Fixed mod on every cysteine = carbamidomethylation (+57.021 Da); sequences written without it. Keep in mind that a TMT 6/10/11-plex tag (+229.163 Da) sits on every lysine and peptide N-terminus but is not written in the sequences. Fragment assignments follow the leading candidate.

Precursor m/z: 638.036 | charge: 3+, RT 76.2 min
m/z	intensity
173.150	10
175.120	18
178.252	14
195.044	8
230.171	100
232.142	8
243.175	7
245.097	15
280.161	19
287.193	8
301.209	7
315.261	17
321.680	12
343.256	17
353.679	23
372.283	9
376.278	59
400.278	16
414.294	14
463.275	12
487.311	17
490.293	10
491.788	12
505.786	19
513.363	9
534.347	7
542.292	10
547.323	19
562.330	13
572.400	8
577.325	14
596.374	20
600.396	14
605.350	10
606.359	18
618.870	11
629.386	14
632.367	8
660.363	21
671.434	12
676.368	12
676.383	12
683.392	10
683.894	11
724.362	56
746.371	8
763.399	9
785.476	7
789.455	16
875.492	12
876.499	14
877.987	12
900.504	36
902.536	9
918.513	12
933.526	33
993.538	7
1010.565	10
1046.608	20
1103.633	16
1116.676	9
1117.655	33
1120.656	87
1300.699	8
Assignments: 175.120 [y1 +R]; 232.142 [y2 +G]; 547.323 [y5 +TTI]; 676.368 [y6 +E]; 789.455 [y7 +L]; 902.536 [y8 +L]; 243.175 [b2 2+ +VR]; 1010.565 [b7]; 505.786 [b7 2+]; 562.330 [b8 2+ +L]; 618.870 [b9 2+ +L]; 683.392 [b10 2+ +E]; 596.374 [b3-NH3]; 993.538 [b7-NH3]; 230.171 [whole tag]; 683.894 [b10 2+ 13C]
Candidates: {"VRQPNGELLETTIGR": 0.99}
Modified residues: only the fixed ones | Chemical formula: C79[13C]4H143N24[15N]O26 | Theoretical neutral mass: 1911.0741 Da | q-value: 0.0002 | From protein: DNA-directed RNA polymerase subunit beta' (rpoC, Q250N9) | Residues: 545-559 | Taxon: Desulfitobacterium hafniense | Order not shown by the fragments: V1-R2, Q3-E7, T11-I13

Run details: The biological material was derived from Desulfitobacterium hafniense DCB-2. Experimental condition: strain: DCB-2; material: cells; extract: OFF-Gel peptide fraction; fraction: 07. Peptides were produced with trypsin as the protease. Fragmentation: HCD; instrument: Orbitrap Fusion Lumos.